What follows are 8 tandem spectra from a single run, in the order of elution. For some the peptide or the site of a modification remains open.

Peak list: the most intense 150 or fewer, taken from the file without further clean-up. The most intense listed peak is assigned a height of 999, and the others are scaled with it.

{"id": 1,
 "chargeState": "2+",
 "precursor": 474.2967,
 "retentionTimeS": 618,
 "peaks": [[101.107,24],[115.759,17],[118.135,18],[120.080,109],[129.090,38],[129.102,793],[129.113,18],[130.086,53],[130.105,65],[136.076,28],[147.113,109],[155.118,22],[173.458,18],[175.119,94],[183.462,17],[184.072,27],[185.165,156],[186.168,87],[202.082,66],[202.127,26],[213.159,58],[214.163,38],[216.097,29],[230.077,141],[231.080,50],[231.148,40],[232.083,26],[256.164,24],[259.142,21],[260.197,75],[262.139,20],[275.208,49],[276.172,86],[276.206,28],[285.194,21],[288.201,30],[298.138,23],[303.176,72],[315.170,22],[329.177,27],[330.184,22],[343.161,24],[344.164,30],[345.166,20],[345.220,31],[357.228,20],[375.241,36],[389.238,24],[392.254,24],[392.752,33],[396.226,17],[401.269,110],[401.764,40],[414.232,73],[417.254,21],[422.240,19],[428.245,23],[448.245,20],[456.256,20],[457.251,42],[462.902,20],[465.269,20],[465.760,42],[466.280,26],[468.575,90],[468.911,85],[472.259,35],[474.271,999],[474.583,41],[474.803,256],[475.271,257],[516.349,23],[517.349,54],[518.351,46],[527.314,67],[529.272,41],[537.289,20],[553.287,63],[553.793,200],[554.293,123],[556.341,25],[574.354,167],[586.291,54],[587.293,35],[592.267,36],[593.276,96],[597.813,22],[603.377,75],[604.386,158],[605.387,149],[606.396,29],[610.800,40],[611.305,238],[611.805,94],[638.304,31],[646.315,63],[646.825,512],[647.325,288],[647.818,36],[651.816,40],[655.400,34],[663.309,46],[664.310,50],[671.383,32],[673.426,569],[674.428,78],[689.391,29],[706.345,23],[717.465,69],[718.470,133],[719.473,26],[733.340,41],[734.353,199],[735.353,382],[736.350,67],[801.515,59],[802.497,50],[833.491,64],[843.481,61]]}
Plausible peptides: no peptide assigned

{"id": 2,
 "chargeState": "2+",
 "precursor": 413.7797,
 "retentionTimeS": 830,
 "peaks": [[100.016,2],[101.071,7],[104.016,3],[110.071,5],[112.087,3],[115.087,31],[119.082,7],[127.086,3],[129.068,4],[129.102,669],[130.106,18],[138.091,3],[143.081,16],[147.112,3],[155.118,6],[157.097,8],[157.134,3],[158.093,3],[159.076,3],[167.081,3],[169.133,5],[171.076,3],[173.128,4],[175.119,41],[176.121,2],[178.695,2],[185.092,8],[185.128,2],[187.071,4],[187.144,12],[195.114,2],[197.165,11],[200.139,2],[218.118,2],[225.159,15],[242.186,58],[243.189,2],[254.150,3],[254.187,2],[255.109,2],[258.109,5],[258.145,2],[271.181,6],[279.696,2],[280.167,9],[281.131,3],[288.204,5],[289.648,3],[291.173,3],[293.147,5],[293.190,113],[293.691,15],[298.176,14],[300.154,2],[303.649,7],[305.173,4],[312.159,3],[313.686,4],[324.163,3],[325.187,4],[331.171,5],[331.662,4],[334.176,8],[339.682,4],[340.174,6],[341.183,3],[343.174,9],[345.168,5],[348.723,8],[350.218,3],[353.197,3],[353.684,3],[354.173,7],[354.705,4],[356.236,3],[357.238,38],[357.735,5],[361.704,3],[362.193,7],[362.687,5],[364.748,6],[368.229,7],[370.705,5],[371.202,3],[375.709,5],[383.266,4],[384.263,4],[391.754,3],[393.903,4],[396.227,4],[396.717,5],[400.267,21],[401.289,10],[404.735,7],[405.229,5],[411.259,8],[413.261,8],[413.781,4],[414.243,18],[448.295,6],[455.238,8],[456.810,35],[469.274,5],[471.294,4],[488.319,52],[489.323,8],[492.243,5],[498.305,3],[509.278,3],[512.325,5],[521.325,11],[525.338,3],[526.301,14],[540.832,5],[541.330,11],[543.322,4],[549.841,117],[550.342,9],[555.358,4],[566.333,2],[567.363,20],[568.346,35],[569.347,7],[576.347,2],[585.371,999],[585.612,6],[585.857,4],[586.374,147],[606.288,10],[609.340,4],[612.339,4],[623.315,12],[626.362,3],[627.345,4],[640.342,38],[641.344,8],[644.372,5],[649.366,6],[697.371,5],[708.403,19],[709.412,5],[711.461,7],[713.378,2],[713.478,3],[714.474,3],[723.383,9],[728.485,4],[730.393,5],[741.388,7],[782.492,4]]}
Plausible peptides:
  LKPSILR (prob. 90%)
Elemental formula: C38H71N11O9 | Calculated monoisotopic mass: 825.5436 Da | Protein match: Fructose-bisphosphate aldolase (Amuc_0721, B2UQ23) | Residues the ladder does not order: none
Annotation: 112.087 is immonium R-17, 157.097 is internal PS-28, 158.093 is y1-17, 167.081 is internal PS-18, 175.119 is y1, 176.121 is y1 M+1, 185.092 is internal PS, 225.159 is b2-17, 242.186 is b2, 243.189 is b2 M+1, 280.167 is internal PSI-18, 288.204 is y2, 293.190 is y5^2+, 293.691 is y5^2+ M+1, 298.176 is internal PSI, 348.723 is y6-17^2+, 357.238 is y6^2+, 384.263 is y3-17, 401.289 is y3, 411.259 is internal PSIL, 413.781 is precursor^2+, 471.294 is y4-17, 488.319 is y4, 489.323 is y4 M+1, 567.363 is y5-18, 568.346 is y5-17, 569.347 is y5-17 M+1, 585.371 is y5, 586.374 is y5 M+1

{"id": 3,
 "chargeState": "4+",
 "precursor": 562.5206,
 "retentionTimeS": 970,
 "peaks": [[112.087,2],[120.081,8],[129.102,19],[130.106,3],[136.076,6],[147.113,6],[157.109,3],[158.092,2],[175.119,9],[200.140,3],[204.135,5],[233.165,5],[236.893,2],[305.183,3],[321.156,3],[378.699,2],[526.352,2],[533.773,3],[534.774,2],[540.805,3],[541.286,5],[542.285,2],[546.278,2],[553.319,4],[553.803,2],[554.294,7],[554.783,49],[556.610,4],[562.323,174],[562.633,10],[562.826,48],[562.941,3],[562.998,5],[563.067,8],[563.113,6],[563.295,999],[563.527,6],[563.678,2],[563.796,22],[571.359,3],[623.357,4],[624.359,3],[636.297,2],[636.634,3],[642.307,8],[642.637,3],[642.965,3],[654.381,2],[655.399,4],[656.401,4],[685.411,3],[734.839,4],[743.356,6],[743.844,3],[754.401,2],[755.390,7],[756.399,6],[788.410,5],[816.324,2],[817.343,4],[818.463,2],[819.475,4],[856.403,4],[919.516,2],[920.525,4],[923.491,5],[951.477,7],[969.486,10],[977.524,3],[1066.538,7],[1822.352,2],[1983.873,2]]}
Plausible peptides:
  DGIIHLINSGSAALDGCMACTGK (prob. 90%)
Elemental formula: C92H155N27O32S3 | Calculated monoisotopic mass: 2246.0494 Da | Protein match: L-fucose isomerase (fucI, B2UN39) | Residues the ladder does not order: D1-H5, L6-S11, A12-C20
Annotation: 129.102 is y1-18, 130.106 is y1-18 M+1, 147.113 is y1, 204.135 is y2, 305.183 is y3, 554.294 is b11^2+, 856.403 is y18^2+
Probable second peptide in the scan: RLTSINCYR/2 at m/z 563.30, with 175.119 is y1, 571.359 is b5, 788.410 is b7, 951.477 is b8, 969.486 is y8

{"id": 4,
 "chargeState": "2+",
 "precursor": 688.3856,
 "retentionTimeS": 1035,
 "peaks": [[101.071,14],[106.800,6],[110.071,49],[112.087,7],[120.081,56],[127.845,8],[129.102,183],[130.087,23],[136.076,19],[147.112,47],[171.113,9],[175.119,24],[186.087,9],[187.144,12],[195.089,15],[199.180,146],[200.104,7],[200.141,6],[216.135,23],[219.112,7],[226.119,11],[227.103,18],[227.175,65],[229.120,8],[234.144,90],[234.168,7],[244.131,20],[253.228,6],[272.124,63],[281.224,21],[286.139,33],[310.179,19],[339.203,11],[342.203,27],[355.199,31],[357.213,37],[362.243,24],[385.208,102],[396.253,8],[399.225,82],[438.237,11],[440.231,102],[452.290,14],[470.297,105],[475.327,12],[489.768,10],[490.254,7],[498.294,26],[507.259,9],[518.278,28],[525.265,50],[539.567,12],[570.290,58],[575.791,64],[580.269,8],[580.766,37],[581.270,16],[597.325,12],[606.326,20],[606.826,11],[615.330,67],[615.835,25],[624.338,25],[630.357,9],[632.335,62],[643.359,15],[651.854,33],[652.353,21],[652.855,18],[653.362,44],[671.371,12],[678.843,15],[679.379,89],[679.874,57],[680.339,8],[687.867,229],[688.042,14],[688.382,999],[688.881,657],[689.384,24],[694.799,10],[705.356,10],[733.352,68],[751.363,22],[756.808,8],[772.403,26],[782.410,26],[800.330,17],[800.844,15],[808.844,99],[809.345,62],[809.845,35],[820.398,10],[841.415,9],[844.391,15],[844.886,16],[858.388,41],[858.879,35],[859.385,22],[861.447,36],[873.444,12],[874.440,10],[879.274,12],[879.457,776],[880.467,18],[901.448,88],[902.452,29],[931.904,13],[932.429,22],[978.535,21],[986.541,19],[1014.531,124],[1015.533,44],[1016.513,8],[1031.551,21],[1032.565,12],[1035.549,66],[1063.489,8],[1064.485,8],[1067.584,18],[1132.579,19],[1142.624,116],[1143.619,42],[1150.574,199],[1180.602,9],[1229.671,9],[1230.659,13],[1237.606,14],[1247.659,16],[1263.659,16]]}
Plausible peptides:
  LLNGVPEKSGAYK (prob. 99%)
Elemental formula: C62H102N16O19 | Calculated monoisotopic mass: 1374.7507 Da | Residues the ladder does not order: G10-A11
Annotation: 129.102 is y1-18, 130.087 is y1-17, 136.076 is immonium Y, 147.112 is y1, 199.180 is a2, 227.175 is b2, 310.179 is y2, 355.199 is internal PEK, 438.237 is y4, 440.231 is y8^2+, 489.768 is y9^2+, 507.259 is y5-18, 518.278 is y10^2+, 525.265 is y5, 570.290 is internal PEKSGA, 606.326 is b12-18^2+, 606.826 is b12-18^2+ M+1, 615.330 is b12^2+, 615.835 is b12^2+ M+1, 653.362 is y6, 679.379 is precursor-18^2+, 688.382 is precursor^2+, 688.881 is precursor^2+ M+1, 689.384 is precursor^2+ M+2, 782.410 is y7, 861.447 is y8-18, 879.457 is y8, 880.467 is y8 M+1, 978.535 is y9, 1035.549 is y10, 1132.579 is y11-17, 1229.671 is b12

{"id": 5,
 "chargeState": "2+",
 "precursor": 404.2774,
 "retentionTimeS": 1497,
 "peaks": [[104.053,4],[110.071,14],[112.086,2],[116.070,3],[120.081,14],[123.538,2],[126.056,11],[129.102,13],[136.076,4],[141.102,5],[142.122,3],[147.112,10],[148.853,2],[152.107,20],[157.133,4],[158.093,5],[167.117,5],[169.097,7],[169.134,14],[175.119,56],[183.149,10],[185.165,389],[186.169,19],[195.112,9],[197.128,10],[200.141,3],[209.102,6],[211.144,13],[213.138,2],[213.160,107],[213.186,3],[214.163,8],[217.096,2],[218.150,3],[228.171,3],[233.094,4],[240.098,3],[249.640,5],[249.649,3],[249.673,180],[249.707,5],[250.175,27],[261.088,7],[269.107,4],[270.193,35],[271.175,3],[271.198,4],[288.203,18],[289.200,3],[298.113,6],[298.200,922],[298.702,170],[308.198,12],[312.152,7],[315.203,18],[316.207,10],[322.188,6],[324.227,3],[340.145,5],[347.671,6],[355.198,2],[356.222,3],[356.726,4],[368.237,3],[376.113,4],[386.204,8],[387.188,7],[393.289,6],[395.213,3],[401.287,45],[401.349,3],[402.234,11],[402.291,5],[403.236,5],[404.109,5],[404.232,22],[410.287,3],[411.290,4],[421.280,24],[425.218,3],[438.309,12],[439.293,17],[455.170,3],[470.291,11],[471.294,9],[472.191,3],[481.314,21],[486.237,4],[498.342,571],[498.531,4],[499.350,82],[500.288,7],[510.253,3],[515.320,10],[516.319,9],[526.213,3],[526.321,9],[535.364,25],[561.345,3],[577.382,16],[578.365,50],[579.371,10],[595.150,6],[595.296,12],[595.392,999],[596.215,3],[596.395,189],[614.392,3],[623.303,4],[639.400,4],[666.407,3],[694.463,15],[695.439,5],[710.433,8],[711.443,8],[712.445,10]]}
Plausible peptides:
  LAHLLLK (prob. 30%)
Annotation: 110.071 is immonium H, 129.102 is y1-18, 147.112 is y1, 157.133 is a2, 167.117 is b2-18, 322.188 is b3, 694.463 is y6

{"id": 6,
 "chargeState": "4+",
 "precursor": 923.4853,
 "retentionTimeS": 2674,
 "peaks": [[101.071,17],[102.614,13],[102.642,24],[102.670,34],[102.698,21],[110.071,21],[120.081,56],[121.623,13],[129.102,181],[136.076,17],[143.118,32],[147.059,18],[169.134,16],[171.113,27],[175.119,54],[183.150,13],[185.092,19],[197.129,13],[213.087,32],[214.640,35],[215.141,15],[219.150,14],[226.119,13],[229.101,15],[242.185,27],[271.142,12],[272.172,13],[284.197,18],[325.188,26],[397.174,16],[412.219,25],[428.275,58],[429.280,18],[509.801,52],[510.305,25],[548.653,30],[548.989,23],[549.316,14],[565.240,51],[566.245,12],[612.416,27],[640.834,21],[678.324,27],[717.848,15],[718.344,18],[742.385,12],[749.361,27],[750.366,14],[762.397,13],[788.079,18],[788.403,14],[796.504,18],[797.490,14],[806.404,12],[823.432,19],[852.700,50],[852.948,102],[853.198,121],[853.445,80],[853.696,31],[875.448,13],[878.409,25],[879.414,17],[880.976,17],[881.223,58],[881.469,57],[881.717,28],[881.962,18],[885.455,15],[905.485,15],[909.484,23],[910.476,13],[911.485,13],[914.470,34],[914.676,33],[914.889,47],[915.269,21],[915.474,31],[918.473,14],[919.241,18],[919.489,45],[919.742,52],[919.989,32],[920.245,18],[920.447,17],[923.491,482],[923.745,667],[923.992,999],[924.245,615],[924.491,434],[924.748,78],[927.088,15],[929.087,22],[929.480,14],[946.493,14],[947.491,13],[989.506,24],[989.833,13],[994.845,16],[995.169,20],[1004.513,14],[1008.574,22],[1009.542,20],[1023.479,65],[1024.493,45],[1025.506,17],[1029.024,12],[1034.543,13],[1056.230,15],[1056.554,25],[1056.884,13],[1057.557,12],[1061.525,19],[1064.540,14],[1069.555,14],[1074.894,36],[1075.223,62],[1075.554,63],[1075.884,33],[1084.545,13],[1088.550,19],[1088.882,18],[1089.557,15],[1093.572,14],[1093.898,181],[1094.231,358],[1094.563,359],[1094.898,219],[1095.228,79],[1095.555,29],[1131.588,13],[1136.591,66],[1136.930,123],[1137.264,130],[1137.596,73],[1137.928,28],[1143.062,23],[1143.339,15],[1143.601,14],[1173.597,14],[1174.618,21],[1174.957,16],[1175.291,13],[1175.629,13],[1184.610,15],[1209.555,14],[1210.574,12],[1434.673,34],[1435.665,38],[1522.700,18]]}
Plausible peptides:
  LLGMNLQFSGRQVSNTSERSHSARPKHIPPCSR (prob. 35%)
Annotation: 101.071 is immonium Q, 110.071 is immonium H, 120.081 is immonium F, 175.119 is y1, 284.197 is b3, 823.432 is b15^2+, 919.489 is y8-18, 929.480 is y16^2+, 1004.513 is b9, 1034.543 is y9, 1061.525 is b10, 1136.591 is y30^3+, 1136.930 is y30^3+ M+1, 1137.264 is y30^3+ M+2, 1137.596 is y30^3+ M+3, 1173.597 is y21^2+

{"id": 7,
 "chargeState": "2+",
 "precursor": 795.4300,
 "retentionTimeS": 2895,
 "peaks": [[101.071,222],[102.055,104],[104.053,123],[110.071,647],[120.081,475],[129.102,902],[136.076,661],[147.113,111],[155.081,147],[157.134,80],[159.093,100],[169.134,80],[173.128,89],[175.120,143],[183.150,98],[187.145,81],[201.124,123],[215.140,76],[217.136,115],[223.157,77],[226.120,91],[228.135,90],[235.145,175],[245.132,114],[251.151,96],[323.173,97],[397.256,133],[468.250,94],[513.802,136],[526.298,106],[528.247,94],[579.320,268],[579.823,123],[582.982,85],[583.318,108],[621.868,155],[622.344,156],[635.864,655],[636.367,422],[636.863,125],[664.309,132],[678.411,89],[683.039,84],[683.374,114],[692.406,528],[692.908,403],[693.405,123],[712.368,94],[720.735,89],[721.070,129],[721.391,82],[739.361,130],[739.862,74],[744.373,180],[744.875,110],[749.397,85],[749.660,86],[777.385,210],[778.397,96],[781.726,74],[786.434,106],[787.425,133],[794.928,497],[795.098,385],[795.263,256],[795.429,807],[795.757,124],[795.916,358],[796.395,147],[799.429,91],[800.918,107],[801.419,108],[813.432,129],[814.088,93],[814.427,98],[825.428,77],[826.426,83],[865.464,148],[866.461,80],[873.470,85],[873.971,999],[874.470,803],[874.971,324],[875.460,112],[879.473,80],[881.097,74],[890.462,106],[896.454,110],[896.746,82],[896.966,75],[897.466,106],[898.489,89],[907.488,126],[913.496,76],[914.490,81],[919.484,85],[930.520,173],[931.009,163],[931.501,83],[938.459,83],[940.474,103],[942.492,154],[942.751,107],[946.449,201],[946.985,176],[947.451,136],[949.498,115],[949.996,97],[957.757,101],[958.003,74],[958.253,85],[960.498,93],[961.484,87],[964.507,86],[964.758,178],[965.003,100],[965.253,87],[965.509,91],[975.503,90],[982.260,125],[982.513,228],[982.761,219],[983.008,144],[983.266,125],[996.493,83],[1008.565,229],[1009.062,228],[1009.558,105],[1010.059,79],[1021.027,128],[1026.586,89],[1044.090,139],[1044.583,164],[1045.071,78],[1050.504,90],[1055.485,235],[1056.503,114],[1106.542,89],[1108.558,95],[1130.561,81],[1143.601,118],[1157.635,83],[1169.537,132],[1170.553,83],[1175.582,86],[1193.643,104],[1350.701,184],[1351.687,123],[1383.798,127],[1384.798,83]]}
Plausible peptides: unassigned

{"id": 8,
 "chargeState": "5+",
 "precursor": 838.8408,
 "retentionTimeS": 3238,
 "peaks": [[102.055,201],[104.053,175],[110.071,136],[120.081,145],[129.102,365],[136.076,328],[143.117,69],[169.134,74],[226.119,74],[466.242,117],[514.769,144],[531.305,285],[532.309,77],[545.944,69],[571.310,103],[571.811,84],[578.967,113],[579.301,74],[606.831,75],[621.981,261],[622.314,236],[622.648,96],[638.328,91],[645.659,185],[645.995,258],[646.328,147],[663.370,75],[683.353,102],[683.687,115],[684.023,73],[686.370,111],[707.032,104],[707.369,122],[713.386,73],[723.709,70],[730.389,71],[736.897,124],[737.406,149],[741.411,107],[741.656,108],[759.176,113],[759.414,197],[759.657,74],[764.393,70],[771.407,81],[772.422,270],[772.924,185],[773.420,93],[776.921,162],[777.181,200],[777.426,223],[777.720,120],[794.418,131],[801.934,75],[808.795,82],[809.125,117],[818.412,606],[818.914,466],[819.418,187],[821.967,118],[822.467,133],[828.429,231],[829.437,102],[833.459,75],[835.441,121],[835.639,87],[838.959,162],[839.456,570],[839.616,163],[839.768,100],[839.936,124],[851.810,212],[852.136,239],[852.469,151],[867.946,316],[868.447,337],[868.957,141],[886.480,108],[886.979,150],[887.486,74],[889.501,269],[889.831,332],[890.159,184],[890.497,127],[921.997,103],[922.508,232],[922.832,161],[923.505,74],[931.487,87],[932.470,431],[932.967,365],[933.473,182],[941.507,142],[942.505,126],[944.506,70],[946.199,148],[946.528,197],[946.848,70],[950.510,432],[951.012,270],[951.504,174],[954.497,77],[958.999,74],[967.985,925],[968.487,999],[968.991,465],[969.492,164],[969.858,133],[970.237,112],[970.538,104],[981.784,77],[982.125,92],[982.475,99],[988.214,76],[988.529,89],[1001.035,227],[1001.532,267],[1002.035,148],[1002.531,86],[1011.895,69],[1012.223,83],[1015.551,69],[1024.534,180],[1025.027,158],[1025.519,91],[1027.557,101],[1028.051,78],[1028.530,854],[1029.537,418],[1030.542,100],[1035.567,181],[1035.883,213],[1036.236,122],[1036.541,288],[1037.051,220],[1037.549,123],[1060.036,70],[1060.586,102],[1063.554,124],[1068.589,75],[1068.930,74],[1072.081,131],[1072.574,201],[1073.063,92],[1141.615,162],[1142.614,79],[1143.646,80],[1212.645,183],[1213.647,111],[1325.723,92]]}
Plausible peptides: none found

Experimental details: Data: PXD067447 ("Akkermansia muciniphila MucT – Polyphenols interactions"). The sample is from Akkermansia muciniphila ATCC BAA-835. Sample conditions: strain: MucT (ATCC BAA-835); material: cells; medium: basal medium; treatment: vehicle control; time: 12 h. Proteins were cut into peptides with trypsin. The instrument in this experiment was Orbitrap Exploris 480; ions were fragmented by HCD.